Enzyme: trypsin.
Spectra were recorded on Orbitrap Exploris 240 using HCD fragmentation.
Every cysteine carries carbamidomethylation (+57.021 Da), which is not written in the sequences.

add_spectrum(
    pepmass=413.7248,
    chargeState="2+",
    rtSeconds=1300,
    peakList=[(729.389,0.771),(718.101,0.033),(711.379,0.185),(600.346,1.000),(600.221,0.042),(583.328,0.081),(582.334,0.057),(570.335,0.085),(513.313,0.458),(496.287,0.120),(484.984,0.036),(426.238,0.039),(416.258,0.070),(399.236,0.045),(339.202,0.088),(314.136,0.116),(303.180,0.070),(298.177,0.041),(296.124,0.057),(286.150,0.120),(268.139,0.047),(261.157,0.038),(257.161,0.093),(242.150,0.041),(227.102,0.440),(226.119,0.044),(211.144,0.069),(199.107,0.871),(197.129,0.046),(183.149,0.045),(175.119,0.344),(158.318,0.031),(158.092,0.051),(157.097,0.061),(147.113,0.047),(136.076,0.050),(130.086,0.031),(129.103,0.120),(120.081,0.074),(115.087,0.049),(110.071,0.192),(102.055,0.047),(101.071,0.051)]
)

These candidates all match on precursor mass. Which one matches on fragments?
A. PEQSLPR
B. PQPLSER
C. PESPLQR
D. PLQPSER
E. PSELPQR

Option: C; peptide: PESPLQR.

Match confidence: 99%
What each peak is: 175.119 y1 | 303.180 y2 | 416.258 y3 | 513.313 y4 | 257.161 y4++ | 600.346 y5 | 729.389 y6 | 227.102 b2 | 314.136 b3 | 158.092 y1-NH3 | 286.150 y2-NH3 | 399.236 y3-NH3 | 496.287 y4-NH3 | 582.334 y5-H2O | 583.328 y5-NH3 | 711.379 y6-H2O | 296.124 b3-H2O | 199.107 a2 | 183.149 internal PL-CO | 211.144 internal PL | 242.150 internal LQ | 298.177 internal SPL | 339.202 internal PLQ | 426.238 internal SPLQ | 101.071 imm Q | 102.055 imm E